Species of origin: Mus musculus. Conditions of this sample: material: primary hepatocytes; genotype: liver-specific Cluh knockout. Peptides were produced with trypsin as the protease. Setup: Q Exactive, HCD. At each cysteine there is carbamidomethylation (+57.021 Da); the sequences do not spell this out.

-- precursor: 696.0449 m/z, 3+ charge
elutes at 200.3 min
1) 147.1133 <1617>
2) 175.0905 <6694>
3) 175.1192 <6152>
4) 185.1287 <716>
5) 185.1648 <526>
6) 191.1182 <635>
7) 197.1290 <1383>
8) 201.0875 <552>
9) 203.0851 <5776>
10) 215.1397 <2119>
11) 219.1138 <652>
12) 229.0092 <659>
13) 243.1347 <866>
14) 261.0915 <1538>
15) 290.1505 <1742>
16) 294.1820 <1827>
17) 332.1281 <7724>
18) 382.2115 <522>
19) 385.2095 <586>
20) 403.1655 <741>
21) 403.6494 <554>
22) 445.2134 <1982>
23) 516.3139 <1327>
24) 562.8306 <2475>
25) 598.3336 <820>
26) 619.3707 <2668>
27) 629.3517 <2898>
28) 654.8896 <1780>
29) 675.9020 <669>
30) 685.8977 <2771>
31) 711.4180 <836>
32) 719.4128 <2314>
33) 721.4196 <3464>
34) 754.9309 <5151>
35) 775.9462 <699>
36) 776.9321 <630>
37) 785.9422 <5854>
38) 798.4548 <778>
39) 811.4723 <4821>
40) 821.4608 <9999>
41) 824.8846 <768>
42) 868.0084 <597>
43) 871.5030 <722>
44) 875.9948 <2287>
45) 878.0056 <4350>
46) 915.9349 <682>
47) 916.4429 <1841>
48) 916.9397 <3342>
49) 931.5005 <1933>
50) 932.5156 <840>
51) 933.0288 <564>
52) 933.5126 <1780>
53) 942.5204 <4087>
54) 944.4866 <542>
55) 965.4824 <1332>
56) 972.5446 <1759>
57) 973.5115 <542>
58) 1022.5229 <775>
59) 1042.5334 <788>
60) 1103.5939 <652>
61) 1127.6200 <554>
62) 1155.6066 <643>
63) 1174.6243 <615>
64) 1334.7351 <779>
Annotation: 175.0905 (a2), 175.1192 (y1), 185.1287 (int IA), 201.0875 (int AE), 203.0851 (b2), 215.1397 (int EI-CO), 243.1347 (int EI), 261.0915 (int ME), 332.1281 (b3), 385.2095 (int IAEA), 445.2134 (b4), 629.3517 (y10++), 685.8977 (y11++), 721.4196 (y12++), 776.9321 (y13-H2O++), 785.9422 (y13++), 821.4608 (y14++), 878.0056 (y15++), 931.5005 (y7), 933.5126 (y16-H2O++), 942.5204 (y16++), 1042.5334 (b10), 1127.6200 (a11), 1155.6066 (b11)
Rank 1: AMEIAEALGRIPQTVLW[Dioxidation]R - moderate, 80% or anything else - very low, 20%
Neutral mass: 2085.113 Da